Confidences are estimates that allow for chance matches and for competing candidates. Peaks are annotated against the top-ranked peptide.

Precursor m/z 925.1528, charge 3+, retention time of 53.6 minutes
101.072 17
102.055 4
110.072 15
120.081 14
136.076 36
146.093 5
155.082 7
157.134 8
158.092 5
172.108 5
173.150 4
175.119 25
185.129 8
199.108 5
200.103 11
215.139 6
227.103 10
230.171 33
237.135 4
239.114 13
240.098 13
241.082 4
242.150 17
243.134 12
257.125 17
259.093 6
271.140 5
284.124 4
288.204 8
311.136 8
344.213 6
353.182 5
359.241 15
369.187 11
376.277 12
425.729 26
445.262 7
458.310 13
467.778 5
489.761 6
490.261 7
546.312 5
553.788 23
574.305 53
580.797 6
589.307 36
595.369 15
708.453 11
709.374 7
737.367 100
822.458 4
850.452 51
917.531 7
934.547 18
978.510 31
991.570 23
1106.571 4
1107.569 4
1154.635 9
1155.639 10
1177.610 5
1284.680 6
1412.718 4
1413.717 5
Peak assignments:
175.119: y1 +R
288.204: y2 +L
359.241: y3 +A
458.310: y4 +V
595.369: y5 +H
708.453: y6 +L
934.547: y8 +PE
467.778: y8 2+
991.570: y9 +G
1154.635: y10 +Y
1412.718: y12 +EE
344.213: b1 +[+229.1629]-N
445.262: b2 +T
574.305: b3 +E
737.367: b4 +Y
850.452: b5 +L
978.510: b6 +Q
1106.571: b7 +Q
1177.610: b8 +A
158.092: y1-NH3
546.312: a3
709.374: a4
822.458: a5
155.082: GP internal
157.134: AL-CO internal
172.108: QA-CO internal
185.129: AL internal
199.108: PE-CO internal
200.103: QA internal
215.139: LE-CO internal
227.103: PE internal
237.135: HV internal
241.082: EE-H2O internal
242.150: LQ internal
243.134: LE internal
257.125: QQ internal
259.093: EE internal
271.140: QAA internal
284.124: GPE internal
101.072: Imm-Q
102.055: Imm-E
110.072: Imm-H
136.076: Imm-Y
230.171: intact tag
1107.569: b7 isotope
1155.639: y10 isotope
1413.717: y12 isotope
Putative peptide: [+229.1629]-NTEYLQQAALEEYGPELHVALR
Chance of being right: 99%
Close rivals: none found
Modified residues: a TMT 6/10/11-plex tag on the N-terminus | Error: +2.9 ppm | Explained intensity: 77% | Bonds covered: 18 of 21 | Organism: Mus musculus | Residues the ladder does not order: A9-L10, P15-E16

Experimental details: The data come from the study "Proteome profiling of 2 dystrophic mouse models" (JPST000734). The sample was sourced from Mus musculus. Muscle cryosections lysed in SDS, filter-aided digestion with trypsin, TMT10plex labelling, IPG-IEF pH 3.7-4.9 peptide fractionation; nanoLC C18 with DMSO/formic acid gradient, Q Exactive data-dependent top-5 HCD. Conditions of this sample: strain: C57BL/6 background; material: tibialis anterior muscle; health: mixed: healthy and Duchenne muscular dystrophy models; time: 16 weeks of age; multiplexed genotypes: wild type, mdx, mdx52 (3 mice each); fraction: IEF fraction 49. Peptides were generated by digestion with trypsin. MS/MS on Q Exactive, fragmentation by HCD.